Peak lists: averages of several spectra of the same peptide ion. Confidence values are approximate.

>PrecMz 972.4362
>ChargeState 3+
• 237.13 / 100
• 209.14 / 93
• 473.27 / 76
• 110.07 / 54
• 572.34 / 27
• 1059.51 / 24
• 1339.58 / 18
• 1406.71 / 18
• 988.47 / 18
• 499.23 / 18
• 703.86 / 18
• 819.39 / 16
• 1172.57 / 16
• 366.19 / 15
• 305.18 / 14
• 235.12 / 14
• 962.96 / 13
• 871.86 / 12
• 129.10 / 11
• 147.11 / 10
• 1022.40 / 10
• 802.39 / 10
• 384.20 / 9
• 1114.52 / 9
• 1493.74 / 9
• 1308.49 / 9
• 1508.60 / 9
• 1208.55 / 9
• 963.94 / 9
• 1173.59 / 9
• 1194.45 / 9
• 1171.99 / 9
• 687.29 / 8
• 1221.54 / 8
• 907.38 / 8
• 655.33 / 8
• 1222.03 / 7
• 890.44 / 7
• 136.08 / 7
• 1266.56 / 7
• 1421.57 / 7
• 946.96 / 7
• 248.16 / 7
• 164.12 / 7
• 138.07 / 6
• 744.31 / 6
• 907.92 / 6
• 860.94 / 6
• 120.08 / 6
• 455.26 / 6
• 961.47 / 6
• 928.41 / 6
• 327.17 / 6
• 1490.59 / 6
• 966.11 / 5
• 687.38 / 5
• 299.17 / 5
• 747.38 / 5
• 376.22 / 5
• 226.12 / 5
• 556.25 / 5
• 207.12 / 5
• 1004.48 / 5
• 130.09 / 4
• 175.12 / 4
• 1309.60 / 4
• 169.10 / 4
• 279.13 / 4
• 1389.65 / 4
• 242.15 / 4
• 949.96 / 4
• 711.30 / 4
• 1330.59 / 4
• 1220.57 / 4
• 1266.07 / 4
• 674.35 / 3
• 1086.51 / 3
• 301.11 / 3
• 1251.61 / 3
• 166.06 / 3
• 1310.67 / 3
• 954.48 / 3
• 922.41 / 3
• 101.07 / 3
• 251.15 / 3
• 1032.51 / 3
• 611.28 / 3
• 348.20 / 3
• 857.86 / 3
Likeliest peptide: HVFN[Deamidated]GMGYDGDN[Deamidated]ISPHLAWDDVPAGTK (very strong, 99%)
Modifications: deamidation on N4 and deamidation on N12
Explained intensity: 69%
Backbone bonds with an ion: 21 of 26
Residues whose order the peaks leave open: H1-V2, G10-D11, N12-I13, H16-L17
Interpreted peaks: y1 +K = 147.11; y2 +T = 248.16; y3 +G = 305.18; y4 +A = 376.22; y5 +P = 473.27; y6 +V = 572.34; y8 +DD = 802.39; y9 +W = 988.47; y10 +A = 1059.51; y12(2+) +HL = 655.33; y13 +P = 1406.71; y13(2+) = 703.86; y14 +S = 1493.74; y14(2+) = 747.38; y20(2+) = 1086.51; y24(2+) = 1266.56; b2 +HV = 237.13; b3 +F = 384.20; b4 +N[Deamidated] = 499.23; b5 +G = 556.25; b6 +M = 687.29; b7 +G = 744.31; b8 +Y = 907.38; b9 +D = 1022.40; b11 +GD = 1194.45; b22(2+) = 1222.03; y1-H2O = 129.10; y1-NH3 = 130.09; y5-H2O = 455.26; b3-H2O = 366.19; a2 = 209.14; int(PA) = 169.10; int(PH-CO) = 207.12; int(PAG) = 226.12; int(PH) = 235.12; int(HL) = 251.15; int(PAGT) = 327.17; int(PHL) = 348.20; imm H = 110.07; imm F = 120.08; imm Y = 136.08

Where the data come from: Sample from Escherichia coli. Fragmentation type: HCD.